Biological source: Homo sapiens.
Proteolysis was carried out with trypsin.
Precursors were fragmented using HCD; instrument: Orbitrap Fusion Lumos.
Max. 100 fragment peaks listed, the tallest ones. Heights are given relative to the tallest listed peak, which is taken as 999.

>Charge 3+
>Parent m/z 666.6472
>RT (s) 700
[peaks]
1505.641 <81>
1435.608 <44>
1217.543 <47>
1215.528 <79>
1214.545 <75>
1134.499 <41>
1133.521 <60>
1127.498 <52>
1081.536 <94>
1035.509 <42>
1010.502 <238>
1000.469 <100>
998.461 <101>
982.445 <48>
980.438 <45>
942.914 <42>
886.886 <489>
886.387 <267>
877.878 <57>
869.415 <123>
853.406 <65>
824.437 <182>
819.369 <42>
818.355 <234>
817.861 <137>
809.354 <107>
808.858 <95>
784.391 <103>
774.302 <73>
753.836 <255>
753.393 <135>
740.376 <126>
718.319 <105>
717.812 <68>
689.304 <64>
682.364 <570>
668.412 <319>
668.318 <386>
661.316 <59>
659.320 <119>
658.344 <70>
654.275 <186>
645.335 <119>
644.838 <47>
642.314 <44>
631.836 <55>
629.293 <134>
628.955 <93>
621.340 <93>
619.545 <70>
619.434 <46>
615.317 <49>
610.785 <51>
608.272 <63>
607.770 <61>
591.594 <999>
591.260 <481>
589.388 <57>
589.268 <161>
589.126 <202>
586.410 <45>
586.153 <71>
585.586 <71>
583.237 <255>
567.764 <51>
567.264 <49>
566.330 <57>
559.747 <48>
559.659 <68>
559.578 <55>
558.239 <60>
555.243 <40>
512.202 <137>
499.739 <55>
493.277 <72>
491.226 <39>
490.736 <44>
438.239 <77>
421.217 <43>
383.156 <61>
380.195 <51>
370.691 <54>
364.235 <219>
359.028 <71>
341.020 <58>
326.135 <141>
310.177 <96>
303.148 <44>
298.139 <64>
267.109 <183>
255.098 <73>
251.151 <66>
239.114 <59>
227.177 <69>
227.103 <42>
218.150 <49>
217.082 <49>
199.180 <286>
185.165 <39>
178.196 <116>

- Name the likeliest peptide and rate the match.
  IIHEAGYSEEEC(pam)KQYK, 0.90

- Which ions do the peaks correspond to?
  {"y2": 310.177, "y3": 438.239, "y4": 566.330, "y5": 740.376, "y5++": 370.691, "y6": 869.415, "y7": 998.461, "y7++": 499.739, "y8": 1127.498, "y9": 1214.545, "y9++": 607.770, "y10++": 689.304, "y11++": 717.812, "y12": 1505.641, "y13++": 817.861, "y14++": 886.387, "y14+++": 591.260, "y15++": 942.914, "y15+++": 628.955, "b2": 227.177, "b3": 364.235, "b4": 493.277, "b6": 621.340, "b7": 784.391, "b9": 1000.469, "y7-H2O": 980.438, "y7-H2O++": 490.736, "y7-NH3++": 491.226, "y8-H2O++": 555.243, "y13-H2O++": 808.858, "y13-NH3++": 809.354, "y14-NH3++": 877.878, "b8-H2O": 853.406, "b9-H2O": 982.445, "a2": 199.180, "internal IHE": 380.195, "y14+++ isotope": 591.594, "y9++ isotope": 608.272, "y15+++ isotope": 629.293, "y11++ isotope": 718.319, "y14++ isotope": 886.886}